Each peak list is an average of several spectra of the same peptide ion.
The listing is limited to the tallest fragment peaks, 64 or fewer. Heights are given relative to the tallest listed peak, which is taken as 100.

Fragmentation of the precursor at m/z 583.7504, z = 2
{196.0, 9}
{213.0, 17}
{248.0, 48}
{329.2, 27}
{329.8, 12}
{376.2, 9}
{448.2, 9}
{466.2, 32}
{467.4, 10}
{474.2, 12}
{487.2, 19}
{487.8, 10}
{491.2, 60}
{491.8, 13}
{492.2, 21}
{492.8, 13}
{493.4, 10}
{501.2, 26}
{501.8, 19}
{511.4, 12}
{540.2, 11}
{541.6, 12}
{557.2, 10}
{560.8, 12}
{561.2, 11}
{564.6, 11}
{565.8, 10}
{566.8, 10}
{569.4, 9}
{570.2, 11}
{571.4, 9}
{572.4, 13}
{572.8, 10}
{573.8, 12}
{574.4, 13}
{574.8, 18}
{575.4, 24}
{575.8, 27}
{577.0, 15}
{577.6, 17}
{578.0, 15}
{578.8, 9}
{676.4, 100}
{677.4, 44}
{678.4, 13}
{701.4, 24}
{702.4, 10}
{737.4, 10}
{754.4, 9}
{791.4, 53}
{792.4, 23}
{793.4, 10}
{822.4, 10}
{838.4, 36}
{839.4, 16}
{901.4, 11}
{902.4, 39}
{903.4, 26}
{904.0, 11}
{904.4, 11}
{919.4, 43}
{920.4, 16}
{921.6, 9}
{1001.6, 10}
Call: SC[+57.0215]QDPIHYF
Reliability: almost certain
Lower-ranked matches: n/a
Molecular formula: C52H71N13O16S
Explained intensity: 56%
Residues the ladder does not order: S1-C2, P5-I6
Assignments: 248.0 = b2, 329.2 = y2, 376.2 = b3, 448.2 = y3-H2O, 466.2 = y3, 467.4 = y3+i, 474.2 = b4-NH3, 491.2 = b4, 570.2 = b5-H2O, 574.8 = parent-H2O²⁺, 676.4 = y5, 677.4 = y5+i, 701.4 = b6, 702.4 = b6+i, 791.4 = y6, 792.4 = y6+i, 838.4 = b7, 839.4 = b7+i, 902.4 = y7-NH3, 903.4 = y7-NH3+i, 919.4 = y7, 920.4 = y7+i, 1001.6 = b8

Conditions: Origin (species): Danio rerio. Precursors were fragmented using CID. MS2 resolution: low (0.5 m/z tolerance).